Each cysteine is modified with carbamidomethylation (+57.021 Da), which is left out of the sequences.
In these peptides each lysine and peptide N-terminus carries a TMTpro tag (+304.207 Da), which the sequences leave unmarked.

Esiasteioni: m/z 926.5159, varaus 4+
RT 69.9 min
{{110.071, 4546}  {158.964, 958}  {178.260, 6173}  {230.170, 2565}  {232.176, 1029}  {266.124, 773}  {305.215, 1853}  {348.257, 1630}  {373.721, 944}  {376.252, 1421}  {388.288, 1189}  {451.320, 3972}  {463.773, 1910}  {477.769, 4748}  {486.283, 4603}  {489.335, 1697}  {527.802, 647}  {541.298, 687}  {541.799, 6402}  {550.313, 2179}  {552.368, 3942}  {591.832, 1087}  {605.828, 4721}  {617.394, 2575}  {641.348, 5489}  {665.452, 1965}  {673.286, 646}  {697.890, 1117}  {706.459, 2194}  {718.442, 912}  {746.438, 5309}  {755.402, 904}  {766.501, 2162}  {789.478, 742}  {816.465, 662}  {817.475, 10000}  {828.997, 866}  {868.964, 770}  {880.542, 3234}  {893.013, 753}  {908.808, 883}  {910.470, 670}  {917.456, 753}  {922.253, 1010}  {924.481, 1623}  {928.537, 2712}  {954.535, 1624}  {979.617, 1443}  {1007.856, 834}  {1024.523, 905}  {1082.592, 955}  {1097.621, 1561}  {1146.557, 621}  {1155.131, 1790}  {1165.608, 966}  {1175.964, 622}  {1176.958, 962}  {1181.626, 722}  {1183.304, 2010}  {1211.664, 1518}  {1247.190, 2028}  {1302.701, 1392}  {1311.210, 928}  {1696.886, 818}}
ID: ALQEAHQQALDD[-18.0106]LQAEEDKVNTLTK 0.85
Modifications: dehydration on D12
Calculated monoisotopic mass: 3702.0046 Da
Intensity explained: 73%
Precursor neutral mass: 3702.034 Da
Stretches of unproven order: D12-Q14, E17-D18
Peak identities: 110.071 (imm. H); 266.124 (HQ internal); 305.215 (whole tag); 348.257 (a1); 376.252 (b1); 451.320 (y1); 477.769 (b6++); 489.335 (b2); 541.799 (b7++); 552.368 (y2); 605.828 (b8++); 617.394 (b3); 641.348 (b9++); 665.452 (y3); 697.890 (b10++); 706.459 (y7++); 718.442 (a4); 746.438 (b4); 755.402 (b11++); 766.501 (y4); 789.478 (a5); 817.475 (b5); 880.542 (y5); 893.013 (y10++); 908.808 (b19+++); 922.253 (p-NH3++++); 924.481 (b14++); 928.537 (y11++); 954.535 (b6); 979.617 (y6); 1024.523 (b16++); 1082.592 (b7); 1097.621 (y14++); 1146.557 (b18++); 1155.131 (y15++); 1211.664 (y16++); 1247.190 (y17++); 1302.701 (y18-NH3++); 1311.210 (y18++)

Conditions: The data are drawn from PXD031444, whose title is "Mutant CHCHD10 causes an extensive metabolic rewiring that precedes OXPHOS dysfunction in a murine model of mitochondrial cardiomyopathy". Sample: Mus musculus. Conditions of this sample: material: heart. Protein digestion was performed with trypsin. Fragmentation was carried out by HCD, with Orbitrap Fusion Lumos as the instrument.